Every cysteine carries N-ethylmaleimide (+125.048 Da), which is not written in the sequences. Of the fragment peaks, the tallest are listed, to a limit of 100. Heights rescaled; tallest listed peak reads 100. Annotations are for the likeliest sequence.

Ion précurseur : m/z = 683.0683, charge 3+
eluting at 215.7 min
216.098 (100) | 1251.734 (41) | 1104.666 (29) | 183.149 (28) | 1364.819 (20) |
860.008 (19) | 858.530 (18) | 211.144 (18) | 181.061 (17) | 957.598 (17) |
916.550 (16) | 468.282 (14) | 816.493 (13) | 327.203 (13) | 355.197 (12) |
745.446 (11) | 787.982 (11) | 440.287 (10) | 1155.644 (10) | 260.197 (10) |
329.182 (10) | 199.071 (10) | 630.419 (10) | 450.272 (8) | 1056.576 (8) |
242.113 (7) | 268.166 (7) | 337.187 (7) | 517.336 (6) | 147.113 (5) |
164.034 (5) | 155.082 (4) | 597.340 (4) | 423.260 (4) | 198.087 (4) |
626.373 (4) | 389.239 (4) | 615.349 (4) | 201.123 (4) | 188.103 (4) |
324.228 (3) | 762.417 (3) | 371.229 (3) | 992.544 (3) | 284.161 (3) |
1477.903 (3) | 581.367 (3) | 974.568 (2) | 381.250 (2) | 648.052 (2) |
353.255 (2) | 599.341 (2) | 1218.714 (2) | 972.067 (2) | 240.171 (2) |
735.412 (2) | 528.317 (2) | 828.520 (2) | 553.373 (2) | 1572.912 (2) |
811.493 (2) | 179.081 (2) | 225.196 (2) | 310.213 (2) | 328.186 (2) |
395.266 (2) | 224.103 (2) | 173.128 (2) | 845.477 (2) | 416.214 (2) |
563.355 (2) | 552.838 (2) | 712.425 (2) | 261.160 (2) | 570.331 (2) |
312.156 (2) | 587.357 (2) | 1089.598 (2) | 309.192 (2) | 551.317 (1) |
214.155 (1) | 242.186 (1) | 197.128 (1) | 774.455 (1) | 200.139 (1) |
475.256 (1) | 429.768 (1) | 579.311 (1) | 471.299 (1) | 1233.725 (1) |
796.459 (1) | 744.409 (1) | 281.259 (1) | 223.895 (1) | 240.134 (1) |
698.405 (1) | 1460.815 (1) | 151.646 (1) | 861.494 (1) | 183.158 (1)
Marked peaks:
- 147.113: y1 +K
- 260.197: y2 +L
- 389.239: y3 +E
- 517.336: y4 +K
- 630.419: y5 +L
- 745.446: y6 +D
- 858.530: y7 +L
- 429.768: y7^2
- 957.598: y8 +V
- 1104.666: y9 +F
- 552.838: y9^2
- 1251.734: y10 +F
- 626.373: y10^2
- 1364.819: y11 +L
- 1477.903: y12 +I
- 787.982: y13^2 +P
- 816.493: y14^2 +G
- 860.008: y15^2 +S
- 916.550: y16^2 +I
- 216.098: b2 +SQ
- 329.182: b3 +I
- 416.214: b4 +S
- 796.459: b8
- 242.186: y2-H2O
- 371.229: y3-H2O
- 1233.725: y10-H2O
- 972.067: y17-NH3^2
- 198.087: b2-H2O
- 199.071: b2-NH3
- 312.156: b3-NH3
- 188.103: a2
- 155.082: GP internal
- 173.128: IS-CO internal
- 183.149: PI-CO internal
- 201.123: IS internal
- 211.144: PI internal
- 224.103: SGP-H2O internal
- 242.113: SGP internal
- 261.160: LF internal
- 268.166: GPI internal
- 324.228: PIL internal
- 328.186: VLD internal
- 355.197: ISGP internal
- 381.250: GPIL internal
- 471.299: PILF internal
- 475.256: FVLD internal
Proposed peptide: SQISGPILFFVLDLKELK 0.99
Modifications: none
Formula: C98H159N21O26
Explained intensity: 73%
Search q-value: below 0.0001
From protein: RE59932p (Dmel\CG12121, Q9W366)
Organism: Drosophila melanogaster
Neutral mass: 2046.183 Da

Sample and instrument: Organism(s): Drosophila melanogaster. Sample details: strain: S2R+; material: cells; genotype: control knockdown (lacZ dsRNA). Cleaved with trypsin. The instrument was Q Exactive Plus, and the fragmentation method was HCD.